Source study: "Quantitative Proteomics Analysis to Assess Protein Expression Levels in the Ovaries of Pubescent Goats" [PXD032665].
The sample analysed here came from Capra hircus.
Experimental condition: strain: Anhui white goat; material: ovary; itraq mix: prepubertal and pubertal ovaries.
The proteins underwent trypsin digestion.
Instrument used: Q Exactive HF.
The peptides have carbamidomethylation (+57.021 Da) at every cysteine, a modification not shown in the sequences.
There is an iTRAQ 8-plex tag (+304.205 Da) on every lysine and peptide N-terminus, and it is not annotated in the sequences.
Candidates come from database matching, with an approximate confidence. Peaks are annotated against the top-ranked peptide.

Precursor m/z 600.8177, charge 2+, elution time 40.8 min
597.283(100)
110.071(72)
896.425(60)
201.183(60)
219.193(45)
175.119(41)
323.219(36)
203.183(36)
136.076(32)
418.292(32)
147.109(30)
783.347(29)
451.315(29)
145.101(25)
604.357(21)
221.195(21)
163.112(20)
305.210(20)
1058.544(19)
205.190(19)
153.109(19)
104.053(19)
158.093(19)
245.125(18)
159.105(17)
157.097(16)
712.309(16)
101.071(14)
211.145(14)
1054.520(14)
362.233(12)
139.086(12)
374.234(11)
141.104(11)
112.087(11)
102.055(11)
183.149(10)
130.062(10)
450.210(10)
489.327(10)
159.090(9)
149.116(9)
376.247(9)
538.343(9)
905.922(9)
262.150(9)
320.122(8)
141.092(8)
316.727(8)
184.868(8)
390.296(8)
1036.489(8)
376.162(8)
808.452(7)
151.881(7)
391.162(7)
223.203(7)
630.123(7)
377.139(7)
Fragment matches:
- 175.12: y_1 +R
- 262.15: y_2 +S
- 450.21: y_4 +GM
- 597.28: y_5 +F
- 712.31: y_6 +D
- 783.35: y_7 +A
- 418.29: b_1 +I
- 489.33: b_2 +A
- 604.36: b_3 +D
- 808.45: b_5 +FG
- 158.09: y_1-NH3
- 245.13: y_2-NH3
- 376.16: y_3-NH3
- 390.30: a_1
- 320.12: internal DFG
- 391.16: internal ADFG
- 104.05: immonium M
- 112.09: immonium R-NH3
- 305.21: cleaved tag
Peptide call: IADFGMSR
Match confidence: 0.99
Also possible: none
Theoretical neutral mass: 1199.6275 Da
Precursor error: -5.6 ppm
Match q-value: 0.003